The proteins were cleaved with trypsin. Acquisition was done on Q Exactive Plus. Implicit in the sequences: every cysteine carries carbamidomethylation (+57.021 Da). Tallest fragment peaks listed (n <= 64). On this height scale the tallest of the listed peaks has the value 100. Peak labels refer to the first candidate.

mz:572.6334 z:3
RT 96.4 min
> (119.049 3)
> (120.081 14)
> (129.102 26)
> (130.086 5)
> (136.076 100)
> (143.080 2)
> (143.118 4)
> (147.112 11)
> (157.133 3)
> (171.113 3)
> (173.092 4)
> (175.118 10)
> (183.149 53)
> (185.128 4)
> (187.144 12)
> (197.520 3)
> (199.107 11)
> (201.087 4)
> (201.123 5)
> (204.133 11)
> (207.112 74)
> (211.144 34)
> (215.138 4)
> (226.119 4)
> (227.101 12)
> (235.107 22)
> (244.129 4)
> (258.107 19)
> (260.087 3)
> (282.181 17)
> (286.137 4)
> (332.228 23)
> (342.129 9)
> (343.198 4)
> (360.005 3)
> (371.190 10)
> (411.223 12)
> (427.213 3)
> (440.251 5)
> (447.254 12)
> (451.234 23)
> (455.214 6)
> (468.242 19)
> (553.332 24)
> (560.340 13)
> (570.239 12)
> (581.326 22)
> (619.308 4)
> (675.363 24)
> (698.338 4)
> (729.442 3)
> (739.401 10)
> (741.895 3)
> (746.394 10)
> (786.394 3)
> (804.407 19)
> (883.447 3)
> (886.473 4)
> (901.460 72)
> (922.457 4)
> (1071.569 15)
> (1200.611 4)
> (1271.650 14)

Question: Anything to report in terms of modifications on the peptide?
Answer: Negative.

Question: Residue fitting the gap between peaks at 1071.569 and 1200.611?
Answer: For a gap of 129.042, the match is glutamate (E), with residue mass 129.043.

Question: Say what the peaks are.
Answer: 147.112 (y1), 204.133 (y2), 332.228 (y3), 447.254 (y4), 560.340 (y5), 675.363 (y6), 804.407 (y7), 901.460 (y8), 451.234 (y8(2+)), 1071.569 (y10), 1200.611 (y11), 1271.650 (y12), 235.107 (b2), 129.102 (y1-H2O), 130.086 (y1-NH3), 786.394 (y7-H2O), 883.447 (y8-H2O), 207.112 (a2), 143.118 (internal-GL-CO), 157.133 (internal-LA-CO), 171.113 (internal-GL), 173.092 (internal-AE-CO), 183.149 (internal-PL-CO), 185.128 (internal-LA), 199.107 (internal-PE-CO), 201.087 (internal-AE), 211.144 (internal-PL), 227.101 (internal-PE), 244.129 (internal-DK), 258.107 (internal-AEG), 282.181 (internal-PLA), 342.129 (internal-PED), 371.190 (internal-LAEG), 411.223 (internal-PLAE), 455.214 (internal-LPED), 468.242 (internal-PLAEG), 570.239 (internal-PEDID), 581.326 (internal-PLAEGL), 698.338 (internal-PEDIDK), 136.076 (imm Y)

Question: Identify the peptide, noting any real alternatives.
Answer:
* AYPLAEGLPEDIDKGK [secure, 99%]

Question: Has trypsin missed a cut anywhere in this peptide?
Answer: Count: 1. Location: after K14.

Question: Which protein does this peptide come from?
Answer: Elongation factor 2, putative (PBANKA_1314800, A0A509AQB1), residues 580 to 595.

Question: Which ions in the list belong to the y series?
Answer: y1, y2, y3, y4, y5, y6, y7, y8, y10, y11 and y12.

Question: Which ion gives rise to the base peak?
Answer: The ion imm Y gives the peak at m/z 136.076; it corresponds to the immonium ion of tyrosine.